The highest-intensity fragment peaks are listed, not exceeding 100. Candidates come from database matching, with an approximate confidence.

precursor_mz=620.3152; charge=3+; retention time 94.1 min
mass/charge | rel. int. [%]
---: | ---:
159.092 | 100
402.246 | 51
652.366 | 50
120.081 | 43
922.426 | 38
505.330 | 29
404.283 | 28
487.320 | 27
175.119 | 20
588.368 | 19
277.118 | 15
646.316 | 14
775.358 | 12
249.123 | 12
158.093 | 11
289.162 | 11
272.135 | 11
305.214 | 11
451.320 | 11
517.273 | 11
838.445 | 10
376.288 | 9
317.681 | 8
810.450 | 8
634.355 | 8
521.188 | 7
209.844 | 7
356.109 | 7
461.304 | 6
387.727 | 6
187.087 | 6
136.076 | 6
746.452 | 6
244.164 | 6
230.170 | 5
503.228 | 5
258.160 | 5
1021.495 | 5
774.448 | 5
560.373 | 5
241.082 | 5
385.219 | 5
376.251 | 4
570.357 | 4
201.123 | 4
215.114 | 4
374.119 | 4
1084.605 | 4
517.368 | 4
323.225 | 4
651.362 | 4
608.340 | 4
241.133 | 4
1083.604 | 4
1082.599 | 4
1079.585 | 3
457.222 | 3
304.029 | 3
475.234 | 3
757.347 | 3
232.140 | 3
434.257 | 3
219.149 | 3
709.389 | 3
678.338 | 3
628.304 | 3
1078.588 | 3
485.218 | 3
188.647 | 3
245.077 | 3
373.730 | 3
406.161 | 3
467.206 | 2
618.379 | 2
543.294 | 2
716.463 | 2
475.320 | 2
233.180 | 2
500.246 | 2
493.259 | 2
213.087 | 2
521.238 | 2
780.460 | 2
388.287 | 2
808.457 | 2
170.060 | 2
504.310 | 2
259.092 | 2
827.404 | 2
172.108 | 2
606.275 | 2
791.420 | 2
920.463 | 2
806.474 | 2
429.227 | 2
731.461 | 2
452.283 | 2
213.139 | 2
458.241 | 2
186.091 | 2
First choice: [+304.2071]-VTM[+15.9949]WVFEEDIGGR
Chance of being right: 99%
Alternative assignments: none
Theoretical neutral mass: 1857.9256 Da
Error: -1.0 ppm
Explained intensity: 74%
Bonds covered: 12 of 12
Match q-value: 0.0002
Taxon: Rattus norvegicus
Observed mass: 1857.924 Da
Order taken from the database: none
Annotation:
175.119 y1
232.140 y2
289.162 y3
402.246 y4
517.273 y5
646.316 y6
775.358 y7
922.426 y8
1021.495 y9
404.283 b1
505.330 b2
652.366 b3
838.445 b4
158.093 y1-NH3
215.114 y2-NH3
272.135 y3-NH3
385.219 y4-NH3
500.246 y5-NH3
628.304 y6-H2O
757.347 y7-H2O
487.320 b2-H2O
588.368 b3-CH4SO
634.355 b3-H2O
774.448 b4-CH4SO
376.288 a1
810.450 a4
241.082 int(EE-H2O)
245.077 int(ED)
249.123 int(FE-CO)
259.092 int(EE)
277.118 int(FE)
356.109 int(EED-H2O)
374.119 int(EED)
406.161 int(FEE)
521.188 int(FEED)
120.081 imm(F)
159.092 imm(W)
305.214 whole tag

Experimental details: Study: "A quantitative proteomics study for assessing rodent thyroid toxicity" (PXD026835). Sample: Rattus norvegicus. Conditions of this sample: strain: Wistar (RjHan:WI), male; material: liver; fraction: 2. The peptides result from digestion with trypsin. Instrument = Q Exactive HF; fragmentation = HCD.